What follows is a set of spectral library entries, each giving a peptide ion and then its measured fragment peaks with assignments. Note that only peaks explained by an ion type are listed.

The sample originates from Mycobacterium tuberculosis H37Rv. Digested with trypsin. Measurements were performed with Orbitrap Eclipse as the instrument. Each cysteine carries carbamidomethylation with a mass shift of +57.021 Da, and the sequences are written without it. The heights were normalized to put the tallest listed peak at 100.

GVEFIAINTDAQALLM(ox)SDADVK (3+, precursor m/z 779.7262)
120.081	8	imm. F
129.102	57	a2
130.086	8	y1-17
147.112	16	y1
157.097	38	b2
157.133	14	IA-28 internal
185.129	9	IA internal
216.098	13	NT internal
246.182	27	y2
277.118	10	EF internal
286.140	49	b3
331.126	9	NTD internal
332.198	9	FIA internal
361.209	12	y3
402.162	10	NTDA internal
405.214	13	a4
432.246	18	y4
433.209	38	b4
447.716	11	y8^2+
546.294	25	b5
589.335	12	a6
617.331	33	b6
634.306	55	y6
717.343	25	y7-64
730.415	13	b7
781.342	83	y7
827.431	11	b8-17
830.427	30	y8-64
894.425	100	y8
943.511	20	y9-64
1007.509	60	y9
1014.546	17	y10-64
1078.545	61	y10
1189.574	7	y11-17
1206.601	20	y11
1213.647	8	y12-64
1277.640	14	y12
1330.671	8	b13
1392.667	12	y13
Probability correct: 0.99

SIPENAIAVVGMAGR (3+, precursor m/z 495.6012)
158.092	7	y1-17
173.128	67	a2
175.118	19	y1
201.123	15	b2
270.181	10	a3
299.172	31	NAI internal
303.176	8	y3
341.144	13	PEN internal
412.183	32	PENA internal
434.221	13	y4
491.240	100	y5
525.266	17	PENAI internal
590.309	52	y6
596.304	30	PENAIA internal
689.378	21	y7
760.412	46	y8
778.411	7	b8-18
873.502	12	y9
1058.582	11	y11
Probability correct: 0.99